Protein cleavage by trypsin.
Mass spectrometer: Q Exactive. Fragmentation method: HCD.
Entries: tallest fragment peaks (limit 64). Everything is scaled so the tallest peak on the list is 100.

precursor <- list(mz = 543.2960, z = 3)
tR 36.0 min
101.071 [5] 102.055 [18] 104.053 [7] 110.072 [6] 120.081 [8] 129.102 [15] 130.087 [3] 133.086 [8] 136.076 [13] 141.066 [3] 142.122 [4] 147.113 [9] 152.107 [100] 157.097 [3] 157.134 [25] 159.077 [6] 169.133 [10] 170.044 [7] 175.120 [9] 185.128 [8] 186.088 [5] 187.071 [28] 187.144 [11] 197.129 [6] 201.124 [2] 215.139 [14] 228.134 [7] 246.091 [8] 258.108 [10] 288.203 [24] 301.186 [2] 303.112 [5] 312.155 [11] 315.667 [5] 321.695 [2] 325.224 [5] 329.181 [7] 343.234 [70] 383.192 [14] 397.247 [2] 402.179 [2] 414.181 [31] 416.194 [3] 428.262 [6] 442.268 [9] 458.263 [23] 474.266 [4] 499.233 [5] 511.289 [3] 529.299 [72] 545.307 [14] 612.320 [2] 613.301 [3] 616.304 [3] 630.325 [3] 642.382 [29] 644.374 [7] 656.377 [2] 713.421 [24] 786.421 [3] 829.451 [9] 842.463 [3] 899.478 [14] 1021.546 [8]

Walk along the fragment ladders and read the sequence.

Precursor: m/z 543.2960; charge: 3+; neutral mass: 1626.866 Da.

Take water plus a proton (19.018) as the start and read the y series from the C-terminus:
y1 147.113: +128.095 = K
y? 343.234: +196.121 = tentatively P + V, order unknown
y? 458.263: +115.029 = D
y? 529.299: +71.036 = A
y? 642.382: +113.083 = L/I
y? 713.421: +71.039 = A
y? 842.463: +129.042 = E
y? 899.478: +57.015 = G
Intact peptide (MH+) less the final y ion: 728.40 = a stretch that the mass alone does not identify

b series (read from the N-terminus; start 1.007, a proton):
b2 215.139: +214.132 = tentatively L/I + T, order unknown
b4 442.268: +227.129 = tentatively A + R, or L/I + N, or Q + V, order unknown
b6 630.325: +188.057 = tentatively G + M, order unknown
b? 786.421: +156.096 = tentatively R, or G + V, order unknown

From b 630.325, y 899.478 and the neutral mass: 99.08 = V

Together the steps give [214.132 Da][227.129 Da][188.057 Da]VGEALAD[196.121 Da]K, with each open stretch written as its mass. L = Leu or Ile.

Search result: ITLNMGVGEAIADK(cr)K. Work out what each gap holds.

Gap 214.132 -> IT (214.132)
Gap 227.129 -> LN (227.127)
Gap 188.057 -> MG (188.062)
Gap 196.121 -> K(cr) (196.121)
The peptide's calculated mass is 1626.865 Da.

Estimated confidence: confident, 98%
Peak labels:
| m/z | ion |
|---|---|
| 147.113 | y1 |
| 343.234 | y2 |
| 458.263 | y3 |
| 529.299 | y4 |
| 642.382 | y5 |
| 321.695 | y5 2+ |
| 713.421 | y6 |
| 842.463 | y7 |
| 899.478 | y8 |
| 215.139 | b2 |
| 442.268 | b4 |
| 630.325 | b6 |
| 786.421 | b8 |
| 129.102 | y1-H2O |
| 130.087 | y1-NH3 |
| 325.224 | y2-H2O |
| 511.289 | y4-H2O |
| 197.129 | b2-H2O |
| 612.320 | b6-H2O |
| 613.301 | b6-NH3 |
| 187.144 | a2 |
| 258.108 | internal-GEA |
| 303.112 | internal-NMG |
| 329.181 | internal-TLN |
| 383.192 | internal-ADK(cr) |
| 402.179 | internal-NMGV |
| 416.194 | internal-LNMG |
| 102.055 | imm(E) |
| 104.053 | imm(M) |